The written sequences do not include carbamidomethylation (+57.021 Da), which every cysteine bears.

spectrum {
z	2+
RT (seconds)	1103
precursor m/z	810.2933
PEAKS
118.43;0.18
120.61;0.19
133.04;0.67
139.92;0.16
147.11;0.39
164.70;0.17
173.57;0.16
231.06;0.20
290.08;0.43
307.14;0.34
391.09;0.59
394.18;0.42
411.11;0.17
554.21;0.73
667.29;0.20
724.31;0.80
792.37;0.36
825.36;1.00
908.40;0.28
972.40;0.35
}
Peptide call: DDCEQM[Oxidation]TGLCSCK
Reliability: 0.99
Could also be: none
Modified residues: oxidation on M6 | Molecular formula: C59H98N18O27S4 | Theoretical neutral mass: 1618.5732 Da | Bond coverage: 10 of 12 | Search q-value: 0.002 | Protein's organism: Homo sapiens | Precursor neutral mass: 1618.572 Da | Residues whose order the peaks leave open: E4-Q5
Identified fragments:
  825.36 y7
  724.31 y6
  554.21 y4
  133.04 Imm-C(cam)
  391.09 b3
  290.08 int. CE
  394.18 y3
  147.11 y1
  972.40 y8
  307.14 y2
  908.40 y8-CH4SO
  231.06 b2
  667.29 y5

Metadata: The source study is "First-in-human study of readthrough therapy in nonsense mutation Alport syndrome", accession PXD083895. This sample is of Homo sapiens origin. Peptides were generated by digestion with trypsin. How were the spectra acquired? On Orbitrap Fusion Lumos, using HCD.